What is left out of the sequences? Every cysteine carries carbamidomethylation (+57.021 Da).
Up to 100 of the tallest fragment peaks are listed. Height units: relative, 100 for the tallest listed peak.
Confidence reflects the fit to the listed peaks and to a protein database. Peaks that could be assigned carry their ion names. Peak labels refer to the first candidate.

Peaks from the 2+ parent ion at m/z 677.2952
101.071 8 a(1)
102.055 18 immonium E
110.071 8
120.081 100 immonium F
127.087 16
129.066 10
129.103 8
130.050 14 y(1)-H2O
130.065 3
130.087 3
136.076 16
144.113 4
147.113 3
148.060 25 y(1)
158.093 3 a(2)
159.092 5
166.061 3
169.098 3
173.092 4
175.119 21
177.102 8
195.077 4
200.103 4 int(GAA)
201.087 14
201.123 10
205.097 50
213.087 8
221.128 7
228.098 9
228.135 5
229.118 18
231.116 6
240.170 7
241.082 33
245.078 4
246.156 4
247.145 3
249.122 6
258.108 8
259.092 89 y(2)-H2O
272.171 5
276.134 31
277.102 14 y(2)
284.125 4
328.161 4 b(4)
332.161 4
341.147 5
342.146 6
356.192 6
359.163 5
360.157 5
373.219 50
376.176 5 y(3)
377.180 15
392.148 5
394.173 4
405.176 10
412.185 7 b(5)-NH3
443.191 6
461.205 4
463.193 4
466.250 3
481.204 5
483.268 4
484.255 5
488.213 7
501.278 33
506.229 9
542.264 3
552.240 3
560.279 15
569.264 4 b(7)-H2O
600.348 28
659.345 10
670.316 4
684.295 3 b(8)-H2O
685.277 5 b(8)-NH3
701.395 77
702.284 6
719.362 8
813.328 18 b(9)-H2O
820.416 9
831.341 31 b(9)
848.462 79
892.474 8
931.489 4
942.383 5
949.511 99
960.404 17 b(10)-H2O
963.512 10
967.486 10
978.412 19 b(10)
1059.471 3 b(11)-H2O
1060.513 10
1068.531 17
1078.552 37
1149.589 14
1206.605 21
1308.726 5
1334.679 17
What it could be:
1. QGAATSADEFVEE (85%)
2. none of these (15%)
Modified residues: none
Chemical formula: C56H84N14O25
Intensity explained: 27%
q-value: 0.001
Source protein: Small ribosomal subunit protein uS2 (rpsB, O82850)
Protein positions: 226-238
Organism: Pseudomonas aeruginosa
Residues the ladder does not order: Q1-A4, T5-E9

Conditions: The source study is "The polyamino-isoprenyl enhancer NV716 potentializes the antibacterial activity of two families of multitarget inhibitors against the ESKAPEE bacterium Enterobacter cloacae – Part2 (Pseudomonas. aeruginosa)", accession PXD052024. Biological source: Pseudomonas aeruginosa BWHPSA046. Peptides were generated by digestion with trypsin. The measurements were made on Q Exactive Plus. Fragment peaks have been charge-reduced to 1+ wherever their charge could be determined.